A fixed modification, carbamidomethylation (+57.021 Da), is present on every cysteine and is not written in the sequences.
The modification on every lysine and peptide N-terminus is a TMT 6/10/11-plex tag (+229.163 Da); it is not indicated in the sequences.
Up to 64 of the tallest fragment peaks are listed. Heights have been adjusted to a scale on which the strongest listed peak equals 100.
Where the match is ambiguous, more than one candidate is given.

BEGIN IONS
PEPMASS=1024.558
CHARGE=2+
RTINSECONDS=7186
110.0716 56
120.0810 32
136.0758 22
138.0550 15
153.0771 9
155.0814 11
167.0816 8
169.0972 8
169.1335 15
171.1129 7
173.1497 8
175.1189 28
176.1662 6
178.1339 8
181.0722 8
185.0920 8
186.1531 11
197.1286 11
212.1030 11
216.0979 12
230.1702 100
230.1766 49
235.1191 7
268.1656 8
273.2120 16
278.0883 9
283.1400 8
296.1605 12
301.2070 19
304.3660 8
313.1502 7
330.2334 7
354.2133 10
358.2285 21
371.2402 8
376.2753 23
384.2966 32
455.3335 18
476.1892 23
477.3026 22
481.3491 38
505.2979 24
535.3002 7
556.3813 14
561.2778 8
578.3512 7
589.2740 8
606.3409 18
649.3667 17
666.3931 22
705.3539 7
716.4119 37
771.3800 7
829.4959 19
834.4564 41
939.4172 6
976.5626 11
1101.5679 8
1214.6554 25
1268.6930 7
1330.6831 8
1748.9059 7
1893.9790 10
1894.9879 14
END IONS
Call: AGFTIDLGSGFSPPTPVR
Probability correct: 0.99
PTMs: only the fixed ones | Molecular formula: C91[13C]4H147N22[15N]O27 | Explained intensity: 41% | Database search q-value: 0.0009 | From protein: Armadillo repeat-containing X-linked protein 2 (ARMCX2, Q7L311) | Protein positions: 59-76 | Species: Homo sapiens | Residues the ladder does not order: I5-D6, G8-S12, P13-T15, P16-V17
Peak labels: {"120.0810": "F immonium", "175.1189": "y1", "230.1702": "whole tag", "273.2120": "a1", "296.1605": "int PPT", "301.2070": "b1", "330.2334": "a2", "354.2133": "y3-NH3", "358.2285": "b2", "371.2402": "y3", "477.3026": "a3", "505.2979": "b3", "578.3512": "a4", "606.3409": "b4", "649.3667": "y6-NH3", "666.3931": "y6", "834.4564": "b6", "1101.5679": "y11", "1214.6554": "y12"}

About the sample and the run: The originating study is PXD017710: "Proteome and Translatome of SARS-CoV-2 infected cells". Sample from Homo sapiens. Recorded for this sample: run type: fraction series; material: cells; fraction: 7. Digestion protease: trypsin. These are HCD spectra acquired on Q Exactive HF.